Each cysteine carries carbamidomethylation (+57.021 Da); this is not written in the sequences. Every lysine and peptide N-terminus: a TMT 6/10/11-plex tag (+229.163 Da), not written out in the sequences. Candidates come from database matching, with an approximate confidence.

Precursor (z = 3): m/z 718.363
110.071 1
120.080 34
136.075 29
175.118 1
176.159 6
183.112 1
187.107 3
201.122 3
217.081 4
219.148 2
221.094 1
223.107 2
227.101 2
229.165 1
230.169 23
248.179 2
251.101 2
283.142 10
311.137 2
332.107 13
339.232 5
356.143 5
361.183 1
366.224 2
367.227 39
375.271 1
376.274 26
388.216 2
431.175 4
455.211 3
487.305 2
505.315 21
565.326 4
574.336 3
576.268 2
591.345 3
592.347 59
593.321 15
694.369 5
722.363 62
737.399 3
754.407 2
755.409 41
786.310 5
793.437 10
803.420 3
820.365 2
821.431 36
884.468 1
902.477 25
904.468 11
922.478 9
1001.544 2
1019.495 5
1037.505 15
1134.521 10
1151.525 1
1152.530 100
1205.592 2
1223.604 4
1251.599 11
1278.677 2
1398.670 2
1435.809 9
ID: HPEEVTDDVFYSEK [near certain, 99%]
Mods: only the fixed ones; Monoisotopic mass: 2152.0730 Da; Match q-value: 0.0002; Organism: Nematostella vectensis; Observed mass: 2152.067 Da
Matched peaks:
mz,ion
110.071,imm H
120.080,imm F
136.075,imm Y
183.112,VT-H2O internal
201.122,VT internal
217.081,TD internal
223.107,YS-CO internal
227.101,PE internal
230.169,intact tag
251.101,YS internal
283.142,FY-CO internal
311.137,FY internal
332.107,TDD internal
339.232,a1
356.143,PEE internal
367.227,b1
376.274,y1
431.175,VTDD internal
455.211,PEEV internal
487.305,y2-H2O
505.315,y2
565.326,a3
574.336,y3-H2O
592.347,y3
593.321,b3
694.369,a4
722.363,b4
737.399,y4-H2O
755.409,y4
793.437,a5
803.420,b5-H2O
821.431,b5
884.468,y5-H2O
902.477,y5
904.468,b6-H2O
922.478,b6
1001.544,y6
1019.495,b7-H2O
1037.505,b7
1134.521,b8-H2O
1152.530,b8
1223.604,a9
1251.599,b9
1398.670,b10

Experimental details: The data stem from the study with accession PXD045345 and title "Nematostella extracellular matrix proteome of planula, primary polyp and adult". Derived from Nematostella vectensis. For digestion, trypsin was used. These spectra were measured on Q Exactive.